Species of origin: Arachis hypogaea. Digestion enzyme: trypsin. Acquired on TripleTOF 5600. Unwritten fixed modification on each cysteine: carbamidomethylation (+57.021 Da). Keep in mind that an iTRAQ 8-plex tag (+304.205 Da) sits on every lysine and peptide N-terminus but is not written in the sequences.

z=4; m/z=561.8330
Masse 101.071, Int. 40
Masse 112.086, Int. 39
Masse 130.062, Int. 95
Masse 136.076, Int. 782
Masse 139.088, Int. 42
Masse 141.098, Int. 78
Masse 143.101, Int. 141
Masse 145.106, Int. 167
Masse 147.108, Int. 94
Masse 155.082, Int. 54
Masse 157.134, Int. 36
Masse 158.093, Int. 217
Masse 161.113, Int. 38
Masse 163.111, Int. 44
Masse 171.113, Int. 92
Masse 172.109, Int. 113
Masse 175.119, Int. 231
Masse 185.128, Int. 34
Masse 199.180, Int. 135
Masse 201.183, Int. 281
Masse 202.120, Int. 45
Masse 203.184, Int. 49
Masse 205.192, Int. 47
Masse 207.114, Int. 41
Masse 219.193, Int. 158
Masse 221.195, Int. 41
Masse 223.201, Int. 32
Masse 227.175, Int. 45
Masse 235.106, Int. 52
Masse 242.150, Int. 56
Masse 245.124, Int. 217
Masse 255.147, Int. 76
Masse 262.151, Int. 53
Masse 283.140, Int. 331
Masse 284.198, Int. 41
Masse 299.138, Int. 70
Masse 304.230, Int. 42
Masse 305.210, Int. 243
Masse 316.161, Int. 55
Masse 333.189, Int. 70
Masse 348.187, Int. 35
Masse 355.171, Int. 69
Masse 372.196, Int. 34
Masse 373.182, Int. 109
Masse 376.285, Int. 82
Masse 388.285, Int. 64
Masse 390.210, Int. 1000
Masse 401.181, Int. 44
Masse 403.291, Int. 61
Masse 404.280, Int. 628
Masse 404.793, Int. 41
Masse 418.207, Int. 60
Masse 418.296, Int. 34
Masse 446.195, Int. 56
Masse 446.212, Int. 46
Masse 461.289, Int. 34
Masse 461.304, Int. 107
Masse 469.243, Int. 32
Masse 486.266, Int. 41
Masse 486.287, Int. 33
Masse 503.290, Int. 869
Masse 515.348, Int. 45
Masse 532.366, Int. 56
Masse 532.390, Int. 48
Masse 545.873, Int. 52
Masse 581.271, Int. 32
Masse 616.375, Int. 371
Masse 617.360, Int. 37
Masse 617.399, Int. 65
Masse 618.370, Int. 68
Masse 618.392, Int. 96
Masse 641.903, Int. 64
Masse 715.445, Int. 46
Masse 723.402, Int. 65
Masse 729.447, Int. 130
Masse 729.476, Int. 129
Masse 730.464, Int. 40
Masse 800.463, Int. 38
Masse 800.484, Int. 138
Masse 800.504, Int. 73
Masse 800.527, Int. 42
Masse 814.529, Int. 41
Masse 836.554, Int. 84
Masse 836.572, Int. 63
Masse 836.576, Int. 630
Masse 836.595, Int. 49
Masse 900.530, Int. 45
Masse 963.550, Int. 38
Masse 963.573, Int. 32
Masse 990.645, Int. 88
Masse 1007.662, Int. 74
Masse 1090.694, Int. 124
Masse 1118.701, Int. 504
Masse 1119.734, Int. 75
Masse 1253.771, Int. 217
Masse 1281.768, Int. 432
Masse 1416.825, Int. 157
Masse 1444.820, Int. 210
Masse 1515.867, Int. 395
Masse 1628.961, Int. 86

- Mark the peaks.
  175.119 = y1; 262.151 = y2; 333.189 = y3; 390.210 = y4; 503.290 = y5; 616.375 = y6; 729.476 = y7; 800.504 = y8; 963.573 = y9; 404.280 = b1; 836.576 = b2; 990.645 = b4; 1118.701 = b5; 1281.768 = b6; 1444.820 = b7; 1515.867 = b8; 1628.961 = b9; 158.093 = y1-NH3; 245.124 = y2-NH3; 316.161 = y3-NH3; 372.196 = y4-H2O; 373.182 = y4-NH3; 486.266 = y5-NH3; 376.285 = a1; 1253.771 = a6; 155.082 = int PG; 157.134 = int AL-CO; 171.113 = int LG; 185.128 = int AL; 199.180 = int LI-CO; 207.114 = int YA-CO; 227.175 = int LI; 235.106 = int YA; 242.150 = int LGA; 283.140 = int PGQ; 284.198 = int ILG; 101.071 = immonium Q; 112.086 = immonium R-NH3; 136.076 = immonium Y; 305.210 = whole tag

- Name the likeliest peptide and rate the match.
  VKPGQYYALILGASR (0.99)

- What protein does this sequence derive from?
  DUF642 domain-containing protein (Ahy_B08g091074, A0A444Y1E4), residues 103 to 117; it is shared, with other genes numbering 1.

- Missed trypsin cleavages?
  No site was missed.